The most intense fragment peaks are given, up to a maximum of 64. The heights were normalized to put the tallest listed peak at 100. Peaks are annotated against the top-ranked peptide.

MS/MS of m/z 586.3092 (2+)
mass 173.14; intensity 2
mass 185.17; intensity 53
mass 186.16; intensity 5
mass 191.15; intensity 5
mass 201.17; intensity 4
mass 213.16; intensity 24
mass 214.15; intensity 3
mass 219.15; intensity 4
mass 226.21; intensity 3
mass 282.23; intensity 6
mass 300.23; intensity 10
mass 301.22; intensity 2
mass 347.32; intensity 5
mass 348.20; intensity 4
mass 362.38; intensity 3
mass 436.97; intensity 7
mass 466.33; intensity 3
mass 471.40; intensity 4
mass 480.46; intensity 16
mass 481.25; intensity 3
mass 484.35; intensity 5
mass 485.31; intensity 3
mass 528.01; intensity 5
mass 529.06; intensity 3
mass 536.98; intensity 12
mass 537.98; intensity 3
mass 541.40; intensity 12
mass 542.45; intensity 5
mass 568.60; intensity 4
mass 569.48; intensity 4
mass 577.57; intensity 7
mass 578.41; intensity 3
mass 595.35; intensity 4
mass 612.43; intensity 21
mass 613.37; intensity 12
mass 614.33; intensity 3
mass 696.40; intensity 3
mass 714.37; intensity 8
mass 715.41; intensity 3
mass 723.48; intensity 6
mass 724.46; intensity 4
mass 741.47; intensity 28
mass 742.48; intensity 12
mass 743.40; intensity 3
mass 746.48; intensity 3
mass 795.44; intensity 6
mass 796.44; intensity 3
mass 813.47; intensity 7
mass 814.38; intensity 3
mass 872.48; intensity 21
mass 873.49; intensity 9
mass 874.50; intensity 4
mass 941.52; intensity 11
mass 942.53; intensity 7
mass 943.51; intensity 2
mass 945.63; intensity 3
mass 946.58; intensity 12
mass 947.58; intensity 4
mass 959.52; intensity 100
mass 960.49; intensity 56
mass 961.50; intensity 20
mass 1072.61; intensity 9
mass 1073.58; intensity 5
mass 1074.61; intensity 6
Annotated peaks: {"a2": 185.17, "b2": 213.16, "b3-H2O": 282.23, "b3": 300.23, "y3": 347.32, "y4-H2O": 466.33, "y9++": 480.46, "y4": 484.35, "y10++": 536.98, "y5": 541.40, "y6-NH3": 595.35, "y6": 612.43, "y7-H2O": 723.48, "y7": 741.47, "y7 isotope": 742.48, "y8": 872.48, "y8 isotope": 873.49, "y9-H2O": 941.52, "y9": 959.52, "y9 isotope": 960.49, "y10": 1072.61, "y10 isotope": 1073.58}
Shortlist: {"VLSMEAGHTVK": "secure"}
Modifications: none
Molecular formula: C50H86N14O16S
Monoisotopic mass: 1170.6067 Da
Precursor error: -2.4 ppm
Matched intensity: 68%
Backbone bonds with an ion: 8 of 10
Measured neutral mass: 1170.604 Da
Residues whose order the peaks leave open: T9-K11

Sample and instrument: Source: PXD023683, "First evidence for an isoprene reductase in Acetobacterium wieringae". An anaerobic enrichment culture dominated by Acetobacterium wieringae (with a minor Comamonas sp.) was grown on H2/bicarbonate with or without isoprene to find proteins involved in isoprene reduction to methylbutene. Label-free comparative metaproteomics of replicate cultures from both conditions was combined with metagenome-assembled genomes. Conditions of this sample: organism: enrichment culture (Acetobacterium wieringae and Comamonas sp.); material: cells; medium: H2/bicarbonate minimal medium; treatment: isoprene; time: 10 days. Proteins were proteolysed with trypsin. Fragmentation was carried out by HCD, with Orbitrap Fusion Lumos as the instrument. Low-resolution MS/MS; allow 0.5 m/z on fragment masses.